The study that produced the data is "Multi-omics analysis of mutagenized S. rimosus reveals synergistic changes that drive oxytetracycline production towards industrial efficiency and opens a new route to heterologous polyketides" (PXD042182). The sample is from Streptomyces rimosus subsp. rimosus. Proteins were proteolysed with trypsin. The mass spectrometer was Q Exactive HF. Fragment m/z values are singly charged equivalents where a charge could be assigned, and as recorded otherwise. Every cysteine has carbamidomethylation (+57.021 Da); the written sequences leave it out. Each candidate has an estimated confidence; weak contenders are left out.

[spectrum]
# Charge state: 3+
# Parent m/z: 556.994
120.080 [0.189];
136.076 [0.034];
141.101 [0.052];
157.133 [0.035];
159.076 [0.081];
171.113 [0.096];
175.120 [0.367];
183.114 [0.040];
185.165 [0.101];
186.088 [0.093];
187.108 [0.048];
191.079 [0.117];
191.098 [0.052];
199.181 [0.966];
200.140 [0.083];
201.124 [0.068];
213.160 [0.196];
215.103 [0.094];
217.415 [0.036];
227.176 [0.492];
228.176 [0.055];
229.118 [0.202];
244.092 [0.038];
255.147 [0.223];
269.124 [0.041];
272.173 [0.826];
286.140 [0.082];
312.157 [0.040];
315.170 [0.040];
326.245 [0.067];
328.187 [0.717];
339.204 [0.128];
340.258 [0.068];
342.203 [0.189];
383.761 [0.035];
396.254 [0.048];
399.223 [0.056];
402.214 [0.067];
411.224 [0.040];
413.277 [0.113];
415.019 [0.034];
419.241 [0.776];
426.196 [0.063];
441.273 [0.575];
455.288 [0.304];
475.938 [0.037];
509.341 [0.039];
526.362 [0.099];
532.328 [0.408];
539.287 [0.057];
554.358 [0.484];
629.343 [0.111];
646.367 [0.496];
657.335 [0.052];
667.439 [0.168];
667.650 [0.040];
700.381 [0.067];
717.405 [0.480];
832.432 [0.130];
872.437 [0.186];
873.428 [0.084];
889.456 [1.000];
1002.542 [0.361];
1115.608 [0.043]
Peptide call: LILDVLLGDANLFPR - 99%
Mods: none | From protein: Glucose-6-phosphate 1-dehydrogenase (zwf, A0ABY3ZA83) | Observed mass: 1667.960 Da | Residues the ladder does not order: none
Interpreted peaks: 120.080 -> immonium F, 171.113 -> LG internal, 175.120 -> y1, 185.165 -> VL-CO internal, 186.088 -> AN internal, 187.108 -> DV-CO internal, 199.181 -> a2, 201.124 -> LD-CO internal, 213.160 -> VL internal, 215.103 -> DV internal, 227.176 -> b2, 229.118 -> LD internal, 244.092 -> GDA internal, 255.147 -> y2-NH3, 272.173 -> y2, 286.140 -> LGD internal, 326.245 -> VLL internal, 328.187 -> LDV internal, 340.258 -> b3, 342.203 -> ILD internal, 399.223 -> LLGD internal, 402.214 -> y3-NH3, 419.241 -> y3, 441.273 -> ILDV internal, 455.288 -> b4, 526.362 -> a5, 532.328 -> y4, 554.358 -> b5, 629.343 -> y5-NH3, 646.367 -> y5, 667.439 -> b6, 700.381 -> y6-NH3, 717.405 -> y6, 832.432 -> y7, 872.437 -> y8-NH3, 889.456 -> y8, 1002.542 -> y9